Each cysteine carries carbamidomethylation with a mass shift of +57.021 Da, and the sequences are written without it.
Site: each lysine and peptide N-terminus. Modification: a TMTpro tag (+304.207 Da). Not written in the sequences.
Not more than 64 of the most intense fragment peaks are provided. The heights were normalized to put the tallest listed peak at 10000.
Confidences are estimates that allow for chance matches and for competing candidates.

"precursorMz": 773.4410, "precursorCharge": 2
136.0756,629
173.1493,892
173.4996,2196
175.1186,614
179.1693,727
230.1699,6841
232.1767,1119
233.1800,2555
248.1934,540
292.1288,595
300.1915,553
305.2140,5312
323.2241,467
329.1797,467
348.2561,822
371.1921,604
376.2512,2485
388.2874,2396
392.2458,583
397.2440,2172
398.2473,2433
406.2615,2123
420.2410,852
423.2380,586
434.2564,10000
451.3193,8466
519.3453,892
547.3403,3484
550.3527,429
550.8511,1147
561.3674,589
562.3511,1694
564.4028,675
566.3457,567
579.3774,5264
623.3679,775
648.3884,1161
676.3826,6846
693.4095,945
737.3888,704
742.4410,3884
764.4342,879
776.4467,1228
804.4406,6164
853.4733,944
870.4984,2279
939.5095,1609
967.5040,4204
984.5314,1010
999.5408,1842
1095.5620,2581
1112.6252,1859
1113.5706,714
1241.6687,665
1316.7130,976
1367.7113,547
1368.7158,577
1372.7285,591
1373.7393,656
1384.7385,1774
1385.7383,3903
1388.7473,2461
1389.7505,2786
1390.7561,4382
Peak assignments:
451.3193	y1 +K
579.3774	y2 +Q
742.4410	y3 +Y
870.4984	y4 +Q
999.5408	y5 +E
1112.6252	y6 +L
434.2564	b1 +E
547.3403	b2 +L
676.3826	b3 +E
804.4406	b4 +Q
967.5040	b5 +Y
1095.5620	b6 +Q
561.3674	y2-H2O
562.3511	y2-NH3
853.4733	y4-NH3
406.2615	a1
519.3453	a2
648.3884	a3
776.4467	a4
939.5095	a5
764.4342	parent-H2O^2
292.1288	internal-QY
371.1921	internal-LEQ
136.0756	Y immonium
305.2140	intact tag
Call: ELEQYQK
Estimated confidence: very high
Mods: only the fixed ones; Elemental formula: C57[13C]14H114N12[15N]4O21; Theoretical neutral mass: 1544.8696 Da; Precursor mass error: -1.4 ppm; Matched intensity: 57%; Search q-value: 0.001; Organism: Rattus norvegicus; Residues whose order the peaks leave open: none

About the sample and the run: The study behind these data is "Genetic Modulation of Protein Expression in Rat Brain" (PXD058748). Origin (species): Rattus norvegicus. Conditions of this sample: material: whole brain. Digestion: trypsin. Fragmentation: HCD; instrument: Orbitrap Fusion.